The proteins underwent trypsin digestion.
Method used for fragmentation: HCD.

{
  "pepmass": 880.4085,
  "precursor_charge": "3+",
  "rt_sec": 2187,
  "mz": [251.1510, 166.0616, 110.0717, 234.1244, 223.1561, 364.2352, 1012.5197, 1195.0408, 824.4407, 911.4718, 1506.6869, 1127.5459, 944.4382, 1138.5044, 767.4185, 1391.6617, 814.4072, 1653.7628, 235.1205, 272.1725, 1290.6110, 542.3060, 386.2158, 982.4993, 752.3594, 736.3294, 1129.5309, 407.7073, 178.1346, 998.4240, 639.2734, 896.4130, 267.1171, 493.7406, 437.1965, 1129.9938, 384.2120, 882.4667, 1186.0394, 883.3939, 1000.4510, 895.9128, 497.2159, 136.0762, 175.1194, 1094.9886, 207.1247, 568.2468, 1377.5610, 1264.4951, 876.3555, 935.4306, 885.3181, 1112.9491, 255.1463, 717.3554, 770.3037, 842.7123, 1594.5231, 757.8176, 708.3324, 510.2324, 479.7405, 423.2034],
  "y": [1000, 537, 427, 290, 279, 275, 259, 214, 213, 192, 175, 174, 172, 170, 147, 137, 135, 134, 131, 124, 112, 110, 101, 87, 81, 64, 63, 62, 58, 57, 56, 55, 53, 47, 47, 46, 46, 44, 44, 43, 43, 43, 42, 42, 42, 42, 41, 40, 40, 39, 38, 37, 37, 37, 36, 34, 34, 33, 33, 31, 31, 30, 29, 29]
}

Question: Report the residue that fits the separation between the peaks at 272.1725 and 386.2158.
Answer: The spacing comes out at 114.0433. That corresponds to asparagine (N), residue mass 114.0429.

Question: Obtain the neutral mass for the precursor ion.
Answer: 2638.204 Da, i.e. (m/z − 1.00728) × 3.

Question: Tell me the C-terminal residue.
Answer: Arginine, i.e. R.

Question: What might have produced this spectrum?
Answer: IHLSGDEPHFDTYDTSGPQGVNPR
Match probability: 0.99

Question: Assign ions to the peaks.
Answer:
mz,ion
110.0717,Imm-H
136.0762,Imm-Y
175.1194,y1+
207.1247,int. PH-CO
223.1561,a2+
235.1205,int. PH
251.1510,b2+
255.1463,y2-NH3+
272.1725,y2+
364.2352,b3+
384.2120,y7++
386.2158,y3+
493.7406,b9++
497.2159,int. PHFD
542.3060,y5+
752.3594,b7+
767.4185,y7+
824.4407,y8+
842.7123,y23+++
895.9128,y16++
896.4130,y16++ isotope
911.4718,y9+
935.4306,y17-H2O++
944.4382,y17++
1000.4510,y18-NH3++
1012.5197,y10+
1094.9886,y20++
1127.5459,y11+
1129.9938,y21-NH3++
1138.5044,y21++
1186.0394,y22-H2O++
1195.0408,y22++
1290.6110,y12+
1391.6617,y13+
1506.6869,y14+
1653.7628,y15+